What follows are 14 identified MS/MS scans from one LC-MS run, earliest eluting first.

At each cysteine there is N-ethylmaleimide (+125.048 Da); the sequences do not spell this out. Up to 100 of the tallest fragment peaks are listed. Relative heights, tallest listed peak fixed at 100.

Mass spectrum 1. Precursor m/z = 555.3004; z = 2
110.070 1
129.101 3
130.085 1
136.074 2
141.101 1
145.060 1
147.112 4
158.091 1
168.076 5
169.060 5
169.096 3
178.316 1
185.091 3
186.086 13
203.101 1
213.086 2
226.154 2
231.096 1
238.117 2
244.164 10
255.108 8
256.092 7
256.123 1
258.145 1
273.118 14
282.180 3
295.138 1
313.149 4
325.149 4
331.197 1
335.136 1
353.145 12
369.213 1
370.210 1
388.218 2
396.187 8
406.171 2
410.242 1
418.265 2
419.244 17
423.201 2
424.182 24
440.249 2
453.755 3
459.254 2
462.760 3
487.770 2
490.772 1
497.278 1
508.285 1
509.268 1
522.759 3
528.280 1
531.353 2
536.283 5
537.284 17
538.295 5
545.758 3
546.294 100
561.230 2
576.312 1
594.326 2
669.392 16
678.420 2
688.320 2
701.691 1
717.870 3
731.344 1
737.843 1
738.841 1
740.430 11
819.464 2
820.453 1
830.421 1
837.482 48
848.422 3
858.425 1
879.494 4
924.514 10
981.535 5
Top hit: QGSPALPAGSPK
Certainty: 99%
Assigned peaks: prec-H2O²⁺ at 546.294, y9 at 837.482, b5-NH3 at 424.182, y9²⁺ at 419.244, y7 at 669.392, b3 at 273.118, b2 at 186.086, b4-NH3 at 353.145, y8 at 740.430, y10 at 924.514, y2 at 244.164, b3-H2O at 255.108, b3-NH3 at 256.092, y11 at 981.535, y6-H2O at 538.295, b2-H2O at 168.076, b6-H2O at 536.283, b2-NH3 at 169.060, internal GSPA at 313.149, y1 at 147.112, y10-H2O²⁺ at 453.755, internal PA at 169.096, b10-H2O at 848.422, y1-H2O at 129.101, internal PAL at 282.180, internal SP at 185.091, y10²⁺ at 462.760, y5 at 459.254, y4 at 388.218, y9-H2O at 819.464, b5-H2O at 423.201, y2-H2O at 226.154, y1-NH3 at 130.085, y3 at 331.197, internal PA-CO at 141.101, internal GS at 145.060, y4-H2O at 370.210, y9-NH3 at 820.453, y9-H2O²⁺ at 410.242, a2 at 158.091, internal SPAL at 369.213

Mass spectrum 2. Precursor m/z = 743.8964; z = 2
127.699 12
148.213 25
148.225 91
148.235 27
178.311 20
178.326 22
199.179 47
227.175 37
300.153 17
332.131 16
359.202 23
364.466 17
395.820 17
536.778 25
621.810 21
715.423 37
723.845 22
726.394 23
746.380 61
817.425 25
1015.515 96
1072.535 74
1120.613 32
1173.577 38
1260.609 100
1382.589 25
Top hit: ILSTGPTATASGAPSR
Certainty: 90%
Assigned peaks: y14 at 1260.609, y11 at 1015.515, y12 at 1072.535, y8 at 746.380, a2 at 199.179, y13 at 1173.577, b2 at 227.175, y9 at 817.425, y12²⁺ at 536.778, y3 at 359.202, y14-H2O²⁺ at 621.810

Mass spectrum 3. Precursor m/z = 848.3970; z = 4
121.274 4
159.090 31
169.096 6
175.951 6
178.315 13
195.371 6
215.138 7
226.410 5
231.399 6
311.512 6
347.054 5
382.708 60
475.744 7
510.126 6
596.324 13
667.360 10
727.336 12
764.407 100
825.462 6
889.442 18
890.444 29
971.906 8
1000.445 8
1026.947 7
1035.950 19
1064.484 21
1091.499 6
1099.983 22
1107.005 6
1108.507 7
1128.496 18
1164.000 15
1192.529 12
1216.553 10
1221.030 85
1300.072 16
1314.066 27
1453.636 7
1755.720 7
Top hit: GRGDGTASVNSVDSGPGHSFGGAGAGAGGWPAGGVHAR
Certainty: 90%
Assigned peaks: y8 at 764.407, b29²⁺ at 1221.030, y8²⁺ at 382.708, immonium W at 159.090, b30²⁺ at 1314.066, b25²⁺ at 1099.983, b24²⁺ at 1064.484, b23²⁺ at 1035.950, b26²⁺ at 1128.496, b27²⁺ at 1164.000, y6 at 596.324, b28²⁺ at 1192.529, y7 at 667.360, b13 at 1216.553, b22²⁺ at 1000.445, b23-H2O²⁺ at 1026.947, y9²⁺ at 475.744, b25-NH3²⁺ at 1091.499, internal PA at 169.096

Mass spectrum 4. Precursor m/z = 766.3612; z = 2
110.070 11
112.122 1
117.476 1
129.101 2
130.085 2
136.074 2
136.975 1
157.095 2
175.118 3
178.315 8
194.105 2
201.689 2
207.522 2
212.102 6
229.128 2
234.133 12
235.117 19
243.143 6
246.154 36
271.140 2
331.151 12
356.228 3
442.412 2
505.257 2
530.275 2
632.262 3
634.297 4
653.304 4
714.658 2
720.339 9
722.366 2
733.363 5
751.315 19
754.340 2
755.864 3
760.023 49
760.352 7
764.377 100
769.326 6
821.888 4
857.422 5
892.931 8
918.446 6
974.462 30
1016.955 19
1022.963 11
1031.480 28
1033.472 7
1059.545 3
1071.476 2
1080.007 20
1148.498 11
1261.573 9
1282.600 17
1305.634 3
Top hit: GGGVLDDGQVEAMQR
Certainty: 90%
Assigned peaks: y10 at 1148.498, y11 at 1261.573, y9 at 1033.472, a4 at 243.143, y8 at 918.446, y6 at 733.363, y5 at 634.297, y1 at 175.118, y4 at 505.257, b4 at 271.140

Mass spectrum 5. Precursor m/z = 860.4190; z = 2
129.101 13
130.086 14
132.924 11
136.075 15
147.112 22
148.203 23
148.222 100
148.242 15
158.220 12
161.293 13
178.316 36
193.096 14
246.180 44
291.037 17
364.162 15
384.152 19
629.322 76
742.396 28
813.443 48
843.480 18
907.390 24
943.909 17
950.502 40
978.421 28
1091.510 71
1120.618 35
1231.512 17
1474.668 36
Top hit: GYESYGLHALPNGDVK
Certainty: 90%
Assigned peaks: y6 at 629.322, b10 at 1091.510, y8 at 813.443, y2 at 246.180, y9 at 950.502, b9 at 978.421, b8 at 907.390, y1 at 147.112, internal PNGD at 384.152, immonium Y at 136.075, a2 at 193.096, y1-NH3 at 130.086, y1-H2O at 129.101

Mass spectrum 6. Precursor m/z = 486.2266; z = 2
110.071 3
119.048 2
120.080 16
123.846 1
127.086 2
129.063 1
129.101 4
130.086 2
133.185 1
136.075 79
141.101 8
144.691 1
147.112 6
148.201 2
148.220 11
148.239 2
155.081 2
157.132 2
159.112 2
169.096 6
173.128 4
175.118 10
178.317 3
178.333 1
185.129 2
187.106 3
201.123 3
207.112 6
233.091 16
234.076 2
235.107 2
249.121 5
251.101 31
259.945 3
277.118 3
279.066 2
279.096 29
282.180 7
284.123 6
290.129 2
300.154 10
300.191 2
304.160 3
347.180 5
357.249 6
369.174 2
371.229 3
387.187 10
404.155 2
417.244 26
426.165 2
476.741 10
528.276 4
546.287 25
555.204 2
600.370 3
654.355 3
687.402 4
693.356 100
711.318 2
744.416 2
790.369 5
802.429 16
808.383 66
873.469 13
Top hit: YDFELER
Certainty: 99%
Assigned peaks: y5 at 693.356, immonium Y at 136.075, y6 at 808.383, a2 at 251.101, b2 at 279.096, y3 at 417.244, y4 at 546.287, immonium F at 120.080, y1 at 175.118, y6-H2O at 790.369, y5²⁺ at 347.180, internal FE-CO at 249.121, y4-H2O at 528.276, y2 at 304.160, internal FE at 277.118, b4 at 555.204, b3 at 426.165

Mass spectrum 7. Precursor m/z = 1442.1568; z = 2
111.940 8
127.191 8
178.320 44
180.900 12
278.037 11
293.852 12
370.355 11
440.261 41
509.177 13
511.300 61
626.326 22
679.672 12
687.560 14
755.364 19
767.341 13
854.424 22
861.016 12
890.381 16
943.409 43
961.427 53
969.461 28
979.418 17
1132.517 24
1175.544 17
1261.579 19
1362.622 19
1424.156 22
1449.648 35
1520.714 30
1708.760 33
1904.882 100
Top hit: SGGLGSSSTSSAPVSTASTEYDVEDAPAPR
Certainty: 90%
Assigned peaks: y18 at 1904.882, y5 at 511.300, b12-H2O at 961.427, y4 at 440.261, y13 at 1449.648, y16 at 1708.760, y14 at 1520.714, y9 at 969.461, y10 at 1132.517, y8 at 854.424, y6 at 626.326, y7 at 755.364, y12 at 1362.622, y11 at 1261.579, b14 at 1175.544, b12 at 979.418, b11-H2O at 890.381

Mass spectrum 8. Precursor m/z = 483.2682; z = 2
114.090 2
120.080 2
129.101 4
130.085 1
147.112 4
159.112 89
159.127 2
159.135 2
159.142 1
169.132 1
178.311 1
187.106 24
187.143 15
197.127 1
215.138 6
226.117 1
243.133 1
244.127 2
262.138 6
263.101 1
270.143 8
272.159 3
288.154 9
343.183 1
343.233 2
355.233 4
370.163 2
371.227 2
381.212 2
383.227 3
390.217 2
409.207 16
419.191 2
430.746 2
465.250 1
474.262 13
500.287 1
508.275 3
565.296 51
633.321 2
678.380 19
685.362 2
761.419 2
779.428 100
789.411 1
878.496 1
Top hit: SVTIGVFDK
Certainty: 99%
Assigned peaks: y7 at 779.428, a2 at 159.112, y5 at 565.296, b2 at 187.106, y6 at 678.380, y3 at 409.207, internal TI-CO at 187.143, prec-H2O²⁺ at 474.262, b3 at 288.154, b3-H2O at 270.143, y2 at 262.138, internal TI at 215.138, y1 at 147.112, y1-H2O at 129.101, b4-H2O at 383.227, y4 at 508.275, internal TIG at 272.159, internal VTIG at 371.227, y7²⁺ at 390.217, internal GVFD at 419.191, immonium F at 120.080, y8-H2O²⁺ at 430.746, y7-H2O at 761.419, y2-H2O at 244.127, y7-H2O²⁺ at 381.212, internal TI-H2O at 197.127, y1-NH3 at 130.085, internal FD at 263.101, y8 at 878.496

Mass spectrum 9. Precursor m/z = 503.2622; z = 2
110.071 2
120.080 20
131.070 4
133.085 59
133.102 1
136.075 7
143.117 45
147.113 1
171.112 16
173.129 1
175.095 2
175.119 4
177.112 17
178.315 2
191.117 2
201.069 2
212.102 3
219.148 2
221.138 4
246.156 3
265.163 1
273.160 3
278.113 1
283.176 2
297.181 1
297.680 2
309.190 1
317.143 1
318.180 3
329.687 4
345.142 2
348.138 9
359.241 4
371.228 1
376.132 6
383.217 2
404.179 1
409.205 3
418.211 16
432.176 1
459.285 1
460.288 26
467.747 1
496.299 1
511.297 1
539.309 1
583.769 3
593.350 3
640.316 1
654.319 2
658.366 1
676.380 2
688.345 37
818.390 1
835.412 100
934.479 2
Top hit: AVFCTLAR
Certainty: 99%
Assigned peaks: y6 at 835.412, a2 at 143.117, y5 at 688.345, y4 at 460.288, immonium F at 120.080, b2 at 171.112, y6²⁺ at 418.211, internal FC-CO at 348.138, internal FC at 376.132, y1 at 175.119, y3 at 359.241, y2 at 246.156, b3 at 318.180, y6-H2O²⁺ at 409.205, y7 at 934.479, y7²⁺ at 467.747, y6-NH3 at 818.390

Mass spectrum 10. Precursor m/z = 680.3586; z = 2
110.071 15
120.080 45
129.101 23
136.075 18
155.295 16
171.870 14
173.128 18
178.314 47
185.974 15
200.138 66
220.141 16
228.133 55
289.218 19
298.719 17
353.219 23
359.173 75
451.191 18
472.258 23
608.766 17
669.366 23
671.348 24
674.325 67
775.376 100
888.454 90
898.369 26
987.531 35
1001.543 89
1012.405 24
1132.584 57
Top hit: NLMLLTGPNMAGK
Certainty: 90%
Assigned peaks: y8 at 775.376, y9 at 888.454, y10 at 1001.543, b3 at 359.173, y7 at 674.325, a2 at 200.138, y11 at 1132.584, b2 at 228.133, prec-H2O²⁺ at 671.348, y1-H2O at 129.101, b6-NH3 at 669.366, b4 at 472.258

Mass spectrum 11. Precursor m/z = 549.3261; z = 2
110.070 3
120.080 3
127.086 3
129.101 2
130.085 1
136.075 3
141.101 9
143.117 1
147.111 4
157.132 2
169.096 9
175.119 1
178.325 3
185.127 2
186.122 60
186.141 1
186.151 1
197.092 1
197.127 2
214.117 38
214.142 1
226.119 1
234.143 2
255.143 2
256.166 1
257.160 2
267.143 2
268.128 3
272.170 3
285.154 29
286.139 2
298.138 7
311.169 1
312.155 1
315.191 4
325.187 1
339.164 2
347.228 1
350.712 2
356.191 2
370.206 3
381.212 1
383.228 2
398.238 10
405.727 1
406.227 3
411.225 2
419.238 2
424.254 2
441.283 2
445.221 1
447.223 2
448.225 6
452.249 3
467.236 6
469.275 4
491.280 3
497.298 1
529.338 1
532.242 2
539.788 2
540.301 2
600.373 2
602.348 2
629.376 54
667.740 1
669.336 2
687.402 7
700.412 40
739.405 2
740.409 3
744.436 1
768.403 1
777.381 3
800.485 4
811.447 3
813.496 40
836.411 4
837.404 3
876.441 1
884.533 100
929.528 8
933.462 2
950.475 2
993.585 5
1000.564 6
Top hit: NVALAPLFPR
Certainty: 99%
Assigned peaks: y8 at 884.533, a2 at 186.122, y5 at 629.376, y7 at 813.496, y6 at 700.412, b2 at 214.117, b3 at 285.154, b4 at 398.238, internal AP at 169.096, internal AP-CO at 141.101, y5²⁺ at 315.191, b5 at 469.275, immonium F at 120.080, b5-NH3 at 452.249, y2 at 272.170, b3-NH3 at 268.128, a5 at 441.283, a3 at 257.160, internal AL at 185.127, y2-NH3 at 255.143, b3-H2O at 267.143, y6²⁺ at 350.712, y3 at 419.238, internal AL-CO at 157.132, internal ALA at 256.166, y1 at 175.119, b4-NH3 at 381.212, b2-NH3 at 197.092

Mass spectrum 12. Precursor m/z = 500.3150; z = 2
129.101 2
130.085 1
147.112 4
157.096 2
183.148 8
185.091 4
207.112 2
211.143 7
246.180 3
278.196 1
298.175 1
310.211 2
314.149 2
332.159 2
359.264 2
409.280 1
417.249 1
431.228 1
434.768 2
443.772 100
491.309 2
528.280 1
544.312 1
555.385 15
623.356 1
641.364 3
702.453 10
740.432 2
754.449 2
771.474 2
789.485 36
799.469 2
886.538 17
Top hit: LPSFPVIVK
Certainty: 99%
Assigned peaks: y8²⁺ at 443.772, y7 at 789.485, y8 at 886.538, y5 at 555.385, y6 at 702.453, a2 at 183.148, b2 at 211.143, internal PS at 185.091, y1 at 147.112, b6 at 641.364, y2 at 246.180, internal PSF at 332.159, internal PSF-H2O at 314.149, prec-H2O²⁺ at 491.309, y7-H2O at 771.474, internal PVI at 310.211, internal PS-CO at 157.096, b7 at 754.449, y8-H2O²⁺ at 434.768, y1-H2O at 129.101, y3 at 359.264, internal PVIV at 409.280, b3 at 298.175, b6-H2O at 623.356, internal PSFPV at 528.280, y5²⁺ at 278.196, y1-NH3 at 130.085, internal SFPV at 431.228

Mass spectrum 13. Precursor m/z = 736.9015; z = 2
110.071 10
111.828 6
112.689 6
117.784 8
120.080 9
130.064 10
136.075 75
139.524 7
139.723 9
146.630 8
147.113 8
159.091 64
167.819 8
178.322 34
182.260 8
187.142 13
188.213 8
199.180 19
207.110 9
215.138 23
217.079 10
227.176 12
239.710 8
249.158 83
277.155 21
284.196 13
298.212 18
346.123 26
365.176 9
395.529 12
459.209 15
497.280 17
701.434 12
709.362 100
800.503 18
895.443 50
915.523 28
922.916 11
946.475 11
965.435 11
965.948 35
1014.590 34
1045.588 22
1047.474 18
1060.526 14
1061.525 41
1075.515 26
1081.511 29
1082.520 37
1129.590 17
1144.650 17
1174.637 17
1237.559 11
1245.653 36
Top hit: TDEIVDVLDGLRK
Certainty: 90%
Assigned peaks: y9 at 1014.590, y8 at 915.523, b3 at 346.123, y7 at 800.503, b4 at 459.209, y6 at 701.434, b2 at 217.079, y1 at 147.113

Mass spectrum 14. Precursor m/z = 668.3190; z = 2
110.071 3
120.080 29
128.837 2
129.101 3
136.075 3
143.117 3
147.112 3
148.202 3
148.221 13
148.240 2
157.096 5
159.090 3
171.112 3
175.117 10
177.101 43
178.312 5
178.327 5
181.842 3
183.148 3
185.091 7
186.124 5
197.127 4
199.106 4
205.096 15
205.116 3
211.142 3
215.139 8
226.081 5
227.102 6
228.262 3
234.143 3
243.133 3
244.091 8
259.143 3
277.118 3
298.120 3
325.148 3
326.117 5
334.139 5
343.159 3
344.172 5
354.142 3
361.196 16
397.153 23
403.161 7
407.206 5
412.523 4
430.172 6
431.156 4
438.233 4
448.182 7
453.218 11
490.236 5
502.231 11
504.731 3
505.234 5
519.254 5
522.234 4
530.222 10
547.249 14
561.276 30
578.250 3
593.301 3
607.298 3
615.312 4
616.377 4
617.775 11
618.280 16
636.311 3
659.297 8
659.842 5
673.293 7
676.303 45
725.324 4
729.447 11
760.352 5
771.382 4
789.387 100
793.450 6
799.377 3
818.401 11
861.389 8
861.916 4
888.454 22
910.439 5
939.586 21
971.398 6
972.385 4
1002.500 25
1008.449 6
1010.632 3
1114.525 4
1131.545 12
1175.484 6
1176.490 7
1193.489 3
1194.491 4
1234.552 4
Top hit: GFENVLDAEWR
Certainty: 99%
Assigned peaks: y6 at 789.387, y5 at 676.303, a2 at 177.101, y4 at 561.276, immonium F at 120.080, y8 at 1002.500, y7 at 888.454, y2 at 361.196, b2 at 205.096, b5 at 547.249, y9 at 1131.545, y1 at 175.117, b5-NH3 at 530.222, internal EN at 244.091, b4 at 448.182, b4-H2O at 430.172, y3 at 490.236, y2-NH3 at 344.172, a5 at 519.254, internal EN-H2O at 226.081, b3 at 334.139, y6-H2O at 771.382, b4-NH3 at 431.156, internal ENV at 343.159, immonium W at 159.090, internal ENV-H2O at 325.148, internal FE at 277.118

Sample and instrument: Species listed for the study: Yarrowia lipolytica and Rhodotorula toruloides. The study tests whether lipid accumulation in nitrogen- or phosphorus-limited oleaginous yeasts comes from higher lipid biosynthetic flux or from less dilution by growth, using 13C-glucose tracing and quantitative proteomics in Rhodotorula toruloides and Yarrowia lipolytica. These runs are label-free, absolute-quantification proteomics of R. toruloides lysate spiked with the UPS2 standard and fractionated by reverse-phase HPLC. Sample conditions: strain: IFO0880; material: cells; method: label-free data-dependent acquisition, Orbitrap Fusion Lumos. Proteins were cut into peptides with trypsin. Precursors were fragmented using HCD.